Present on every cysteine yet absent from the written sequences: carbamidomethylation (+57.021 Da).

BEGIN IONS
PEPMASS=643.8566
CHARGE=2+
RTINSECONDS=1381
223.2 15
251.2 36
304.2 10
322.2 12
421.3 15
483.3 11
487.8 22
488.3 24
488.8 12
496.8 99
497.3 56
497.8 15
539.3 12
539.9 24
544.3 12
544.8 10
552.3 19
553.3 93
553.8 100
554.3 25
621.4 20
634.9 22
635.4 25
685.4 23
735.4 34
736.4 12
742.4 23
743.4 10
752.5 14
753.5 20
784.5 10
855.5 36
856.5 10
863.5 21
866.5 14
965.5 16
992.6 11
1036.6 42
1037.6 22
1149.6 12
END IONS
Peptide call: HLAVSLNKEIY (99%)
PTMs: none | Chemical formula: C59H95N15O17 | Explained intensity: 52% | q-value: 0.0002 | Protein's organism: Homo sapiens | Stretches of unproven order: S5-L6
Fragment matches: 223.2 a2 | 251.2 b2 | 304.2 b3-18 | 322.2 b3 | 421.3 b4 | 483.3 y8^2 | 496.8 b9^2 | 552.3 y4 | 553.3 b10^2 | 621.4 b6 | 634.9 precursor-18^2 | 735.4 b7 | 736.4 b7 isotope | 863.5 b8 | 866.5 y7 | 965.5 y8 | 992.6 b9 | 1036.6 y9 | 1037.6 y9 isotope | 1149.6 y10

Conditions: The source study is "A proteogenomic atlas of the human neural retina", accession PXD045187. Taxon: Homo sapiens. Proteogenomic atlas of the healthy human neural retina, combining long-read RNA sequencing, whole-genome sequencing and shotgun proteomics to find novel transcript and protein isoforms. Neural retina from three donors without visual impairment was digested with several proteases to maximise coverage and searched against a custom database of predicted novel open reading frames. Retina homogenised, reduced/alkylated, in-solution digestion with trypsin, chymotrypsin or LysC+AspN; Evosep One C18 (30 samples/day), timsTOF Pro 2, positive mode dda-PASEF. The sample: material: neural retina; clinical group: healthy (no visual impairment). The protein sample was treated with chymotrypsin for digestion. What were the spectra measured on? timsTOF Pro 2. Fragment masses are of low resolution, good to about 0.5 m/z.